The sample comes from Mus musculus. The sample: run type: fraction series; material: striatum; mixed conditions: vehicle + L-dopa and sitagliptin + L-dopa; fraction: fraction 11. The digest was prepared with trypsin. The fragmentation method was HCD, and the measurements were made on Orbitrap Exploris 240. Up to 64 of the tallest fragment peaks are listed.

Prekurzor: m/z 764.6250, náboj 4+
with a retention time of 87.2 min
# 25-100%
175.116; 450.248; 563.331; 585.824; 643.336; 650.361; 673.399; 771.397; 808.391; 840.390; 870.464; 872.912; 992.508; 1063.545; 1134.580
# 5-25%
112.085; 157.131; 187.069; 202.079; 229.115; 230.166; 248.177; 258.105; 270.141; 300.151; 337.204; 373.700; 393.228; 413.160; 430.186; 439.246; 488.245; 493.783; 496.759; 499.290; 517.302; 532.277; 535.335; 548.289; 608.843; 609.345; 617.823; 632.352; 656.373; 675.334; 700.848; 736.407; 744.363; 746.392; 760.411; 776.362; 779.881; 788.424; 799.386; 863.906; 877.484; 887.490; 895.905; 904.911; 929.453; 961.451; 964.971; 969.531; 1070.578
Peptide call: [TMT6plex]-YGISNLDAAIEGASDDM[Oxidation]TVVDAASLRR
Match confidence: secure
Alternative assignments: -
Mods: a TMT 6/10/11-plex tag on the N-terminus and oxidation on M17 | Precursor mass error: -13.8 ppm | Explained intensity: 82% | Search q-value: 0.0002 | Source protein: Mitochondrial fission factor (Mff, Q6PCP5) | Protein positions: 221-247 | Protein's organism: Mus musculus | Observed mass: 3054.471 Da | Residues whose order the peaks leave open: N5-L6, G12-A13, S14-D15, M17-T18, A22-R26
What each peak is:
| m/z | ion |
|---|---|
| 112.085 | imm(R-NH3) |
| 175.116 | y1 |
| 187.069 | int(DA) |
| 202.079 | int(SN) |
| 229.115 | int(LD) |
| 230.166 | intact tag |
| 258.105 | int(DAA) |
| 300.151 | int(LDA) |
| 337.204 | y6(2+) |
| 393.228 | b1 |
| 430.186 | int(SNLD) |
| 450.248 | b2 |
| 493.783 | y9(2+) |
| 535.335 | a3 |
| 563.331 | b3 |
| 585.824 | y11-CH4SO(2+) |
| 617.823 | y11(2+) |
| 632.352 | b4-H2O |
| 643.336 | y12-CH4SO(2+) |
| 650.361 | b4 |
| 656.373 | y6-NH3 |
| 673.399 | y6 |
| 675.334 | y12(2+) |
| 744.363 | y14-CH4SO(2+) |
| 746.392 | b5-H2O |
| 771.397 | y7-NH3 |
| 776.362 | y14(2+) |
| 788.424 | y7 |
| 808.391 | y16-CH4SO(2+) |
| 840.390 | y16(2+) |
| 870.464 | y8-NH3 |
| 872.912 | y17-CH4SO(2+) |
| 877.484 | b6 |
| 887.490 | y8 |
| 895.905 | y17-H2O(2+) |
| 904.911 | y17(2+) |
| 929.453 | y18-CH4SO(2+) |
| 961.451 | y18(2+) |
| 969.531 | y9-NH3 |
| 992.508 | b7 |
| 1063.545 | b8 |
| 1070.578 | y10-NH3 |
| 1134.580 | b9 |